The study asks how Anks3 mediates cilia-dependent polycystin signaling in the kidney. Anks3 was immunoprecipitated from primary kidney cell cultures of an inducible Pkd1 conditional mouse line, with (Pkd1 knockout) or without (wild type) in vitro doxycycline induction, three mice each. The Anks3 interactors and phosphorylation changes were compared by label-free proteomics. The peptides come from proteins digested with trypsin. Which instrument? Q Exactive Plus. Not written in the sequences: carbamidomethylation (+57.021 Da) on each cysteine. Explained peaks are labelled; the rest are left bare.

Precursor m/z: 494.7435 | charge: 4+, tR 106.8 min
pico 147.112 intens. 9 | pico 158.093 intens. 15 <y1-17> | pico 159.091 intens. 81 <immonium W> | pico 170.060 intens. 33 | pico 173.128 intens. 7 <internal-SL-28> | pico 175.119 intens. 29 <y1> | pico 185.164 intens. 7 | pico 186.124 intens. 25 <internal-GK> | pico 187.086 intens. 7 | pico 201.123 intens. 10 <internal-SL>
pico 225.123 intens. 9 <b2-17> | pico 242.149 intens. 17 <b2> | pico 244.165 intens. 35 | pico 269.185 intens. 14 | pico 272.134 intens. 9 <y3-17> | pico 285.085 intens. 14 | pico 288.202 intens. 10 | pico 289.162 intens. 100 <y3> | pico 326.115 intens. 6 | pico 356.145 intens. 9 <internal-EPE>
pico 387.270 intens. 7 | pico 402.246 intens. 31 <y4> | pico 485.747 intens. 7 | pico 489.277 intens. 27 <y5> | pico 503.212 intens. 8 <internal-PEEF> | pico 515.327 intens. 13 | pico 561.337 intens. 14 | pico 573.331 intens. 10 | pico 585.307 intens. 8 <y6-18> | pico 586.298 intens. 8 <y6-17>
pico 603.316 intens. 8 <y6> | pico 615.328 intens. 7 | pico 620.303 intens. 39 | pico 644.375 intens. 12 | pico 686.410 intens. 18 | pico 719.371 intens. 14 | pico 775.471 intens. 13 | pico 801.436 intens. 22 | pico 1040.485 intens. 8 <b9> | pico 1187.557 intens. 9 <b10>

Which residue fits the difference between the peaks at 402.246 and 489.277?
The gap equals 87.031 and corresponds to serine (S), which has a residue mass of 87.032.

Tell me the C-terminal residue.
Arginine, R.

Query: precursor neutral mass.
Taking the proton mass 1.00728 off the m/z and then multiplying by 4 gives 1974.945 Da.

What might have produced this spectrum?
IQEGKEPEEFWNSLGGR
Probability correct: 99%